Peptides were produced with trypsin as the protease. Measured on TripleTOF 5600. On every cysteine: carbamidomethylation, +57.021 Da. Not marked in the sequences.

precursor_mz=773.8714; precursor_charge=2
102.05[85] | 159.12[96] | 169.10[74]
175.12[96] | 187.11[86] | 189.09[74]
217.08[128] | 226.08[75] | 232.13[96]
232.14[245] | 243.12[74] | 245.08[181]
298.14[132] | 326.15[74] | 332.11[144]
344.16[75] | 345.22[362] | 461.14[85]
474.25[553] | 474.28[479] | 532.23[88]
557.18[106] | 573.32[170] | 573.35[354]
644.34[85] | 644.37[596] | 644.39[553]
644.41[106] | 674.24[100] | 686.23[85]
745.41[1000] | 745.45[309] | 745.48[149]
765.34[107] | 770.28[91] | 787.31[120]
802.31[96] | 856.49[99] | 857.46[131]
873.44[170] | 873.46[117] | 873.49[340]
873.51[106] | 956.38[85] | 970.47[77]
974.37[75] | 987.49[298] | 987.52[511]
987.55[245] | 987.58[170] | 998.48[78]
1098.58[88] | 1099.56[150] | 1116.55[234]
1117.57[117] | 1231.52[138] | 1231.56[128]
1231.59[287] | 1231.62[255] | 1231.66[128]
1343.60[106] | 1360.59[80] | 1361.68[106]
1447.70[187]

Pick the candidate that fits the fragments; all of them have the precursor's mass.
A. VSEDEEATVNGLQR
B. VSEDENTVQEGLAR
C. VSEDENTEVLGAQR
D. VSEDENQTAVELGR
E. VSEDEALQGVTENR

Choose D, VSEDENQTAVELGR.

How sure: 99%
Explained peaks: {"y1": 175.12, "y2": 232.14, "y3": 345.22, "y4": 474.28, "y5": 573.35, "y6": 644.37, "y7": 745.41, "y8": 873.49, "y9": 987.52, "y10": 1116.55, "y11": 1231.59, "b2": 187.11, "b7": 802.31, "y9-NH3": 970.47, "y10-H2O": 1098.58, "y12-NH3": 1343.60, "b3-H2O": 298.14, "b9-H2O": 956.38, "precursor-NH3++": 765.34, "int SED": 332.11, "imm. E": 102.05}